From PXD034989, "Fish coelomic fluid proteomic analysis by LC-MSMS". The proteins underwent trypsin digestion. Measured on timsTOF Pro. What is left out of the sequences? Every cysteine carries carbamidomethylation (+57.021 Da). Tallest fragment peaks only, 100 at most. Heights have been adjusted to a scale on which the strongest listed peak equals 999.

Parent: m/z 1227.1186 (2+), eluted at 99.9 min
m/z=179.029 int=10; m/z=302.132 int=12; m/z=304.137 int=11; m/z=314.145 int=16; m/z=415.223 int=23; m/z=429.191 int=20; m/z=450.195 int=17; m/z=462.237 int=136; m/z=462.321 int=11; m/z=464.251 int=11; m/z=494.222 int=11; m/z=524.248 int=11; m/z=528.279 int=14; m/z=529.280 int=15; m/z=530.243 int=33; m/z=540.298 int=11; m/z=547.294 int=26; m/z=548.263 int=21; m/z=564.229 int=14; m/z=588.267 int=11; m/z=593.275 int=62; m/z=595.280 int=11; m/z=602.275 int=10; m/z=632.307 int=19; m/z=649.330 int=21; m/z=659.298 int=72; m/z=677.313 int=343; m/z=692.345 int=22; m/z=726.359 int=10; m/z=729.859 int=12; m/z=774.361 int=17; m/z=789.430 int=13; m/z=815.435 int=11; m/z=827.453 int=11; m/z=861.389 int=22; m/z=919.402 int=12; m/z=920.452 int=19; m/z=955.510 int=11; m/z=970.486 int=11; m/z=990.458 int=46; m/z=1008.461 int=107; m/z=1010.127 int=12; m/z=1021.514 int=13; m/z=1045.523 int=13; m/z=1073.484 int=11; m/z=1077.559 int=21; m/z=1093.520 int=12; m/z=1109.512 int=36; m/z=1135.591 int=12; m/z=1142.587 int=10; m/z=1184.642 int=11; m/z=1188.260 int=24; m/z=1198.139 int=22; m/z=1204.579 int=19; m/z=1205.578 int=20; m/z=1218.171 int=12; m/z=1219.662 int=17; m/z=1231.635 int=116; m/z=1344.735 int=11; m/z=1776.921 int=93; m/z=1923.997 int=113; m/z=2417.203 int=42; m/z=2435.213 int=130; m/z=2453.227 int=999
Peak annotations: 462.237 y4, 593.275 y5, 692.345 y6, 920.452 y8, 1021.514 y9, 1231.635 y11, 1344.735 y12, 1776.921 y16, 1923.997 y17, 302.132 b3, 415.223 b4, 530.243 b5, 677.313 b6, 774.361 b7, 861.389 b8, 1008.461 b9, 1109.512 b10, 659.298 b6-H2O, 990.458 b9-H2O, 1204.579 b11-H2O, 2453.227 parent, 540.298 int(PLTDL), 1205.578 b11-H2O isotope
Peptide matches: {"TAELDFPSFTIPLTDLVMPSMK": "near certain"}
PTMs: none
Elemental formula: C112H177N23O34S2
Calculated monoisotopic mass: 2452.2270 Da
Precursor error: -1.8 ppm
Share of listed intensity explained: 76%
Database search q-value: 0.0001
Order not shown by the fragments: T1-E3, P12-L13, D15-L16, P19-K22